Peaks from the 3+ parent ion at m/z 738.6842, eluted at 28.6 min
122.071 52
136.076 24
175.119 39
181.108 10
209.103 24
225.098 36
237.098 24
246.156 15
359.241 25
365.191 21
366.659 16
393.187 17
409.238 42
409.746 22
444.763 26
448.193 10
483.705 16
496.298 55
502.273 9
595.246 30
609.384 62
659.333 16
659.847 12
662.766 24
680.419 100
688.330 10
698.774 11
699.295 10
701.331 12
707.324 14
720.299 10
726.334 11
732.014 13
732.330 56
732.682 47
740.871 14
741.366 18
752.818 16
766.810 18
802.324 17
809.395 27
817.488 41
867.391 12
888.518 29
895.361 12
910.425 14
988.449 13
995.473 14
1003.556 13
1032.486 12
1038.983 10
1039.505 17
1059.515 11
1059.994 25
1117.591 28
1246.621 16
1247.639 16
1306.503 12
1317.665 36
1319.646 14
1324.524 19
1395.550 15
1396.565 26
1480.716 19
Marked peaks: nothing assigned
Interpretation: no reliable match
Observed mass: 2213.031 Da

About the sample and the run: Species listed for the study: Legionella pneumophila subsp. pneumophila and Legionella pneumophila subsp. pneumophila str. Philadelphia 1. Endogenous methylcrotonyl-CoA carboxylase from Legionella pneumophila was purified by affinity chromatography and resolved by SDS-PAGE. Excised gel bands were analysed by mass spectrometry to confirm the protein components identified in the cryo-EM structure. The protein sample was treated with trypsin for digestion. Data were collected on Orbitrap Exploris 240.